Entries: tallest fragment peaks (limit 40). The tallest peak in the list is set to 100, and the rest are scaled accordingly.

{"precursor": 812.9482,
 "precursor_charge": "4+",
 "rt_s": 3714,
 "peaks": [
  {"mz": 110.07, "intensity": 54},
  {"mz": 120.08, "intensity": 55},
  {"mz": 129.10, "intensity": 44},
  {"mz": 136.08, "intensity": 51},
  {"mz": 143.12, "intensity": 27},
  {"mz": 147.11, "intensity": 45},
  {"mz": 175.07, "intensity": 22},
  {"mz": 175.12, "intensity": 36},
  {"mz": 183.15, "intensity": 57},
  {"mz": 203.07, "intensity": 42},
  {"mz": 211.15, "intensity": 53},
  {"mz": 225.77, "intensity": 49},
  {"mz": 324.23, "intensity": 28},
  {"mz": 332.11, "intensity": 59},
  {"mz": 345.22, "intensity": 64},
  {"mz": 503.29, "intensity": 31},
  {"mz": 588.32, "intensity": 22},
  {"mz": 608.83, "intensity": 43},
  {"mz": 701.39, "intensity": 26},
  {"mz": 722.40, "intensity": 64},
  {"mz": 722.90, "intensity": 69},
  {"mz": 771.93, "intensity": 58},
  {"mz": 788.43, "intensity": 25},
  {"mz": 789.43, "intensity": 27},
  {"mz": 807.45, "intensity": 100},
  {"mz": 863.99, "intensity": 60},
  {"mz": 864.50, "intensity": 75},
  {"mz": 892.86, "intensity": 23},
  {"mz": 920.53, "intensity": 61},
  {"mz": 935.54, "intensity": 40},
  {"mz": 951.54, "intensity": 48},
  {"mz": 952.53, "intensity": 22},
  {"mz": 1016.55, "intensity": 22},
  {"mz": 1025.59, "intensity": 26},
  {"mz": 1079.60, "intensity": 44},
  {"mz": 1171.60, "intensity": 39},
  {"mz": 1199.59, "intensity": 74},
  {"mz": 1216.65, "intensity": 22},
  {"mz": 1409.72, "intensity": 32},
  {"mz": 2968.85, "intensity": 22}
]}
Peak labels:
| m/z | ion |
|---|---|
| 175.12 | y1 |
| 345.22 | y3 |
| 588.32 | y5 |
| 701.39 | y6 |
| 951.54 | y8 |
| 1079.60 | y9 |
| 1216.65 | y10 |
| 608.83 | y10(2+) |
| 722.40 | y13(2+) |
| 771.93 | y14(2+) |
| 807.45 | y15(2+) |
| 863.99 | y16(2+) |
| 920.53 | y17(2+) |
| 1025.59 | y19(2+) |
| 935.54 | y26(3+) |
| 203.07 | b2 |
| 332.11 | b3 |
| 1199.59 | b11 |
| 1409.72 | b13 |
| 175.07 | a2 |
| 1171.60 | a11 |
| 183.15 | int. IP-28 |
| 211.15 | int. IP |
| 324.23 | int. IPI |
| 110.07 | Imm-H |
| 722.90 | y13(2+)+i |
Call: SDELEATRPSIPILLAVGAVHQHLIQN[Deamidated]GLR, probable
Formula: C143H238N42O44 | Cleavages seen: 16 of 29 | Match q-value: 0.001 | Residues whose order the peaks leave open: S1-D2, E5-I11, P12-I13, G18-V20, H23-L24, Q26-N27, G28-L29

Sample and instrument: The digesting enzyme was trypsin. For these spectra the fragmentation method was HCD.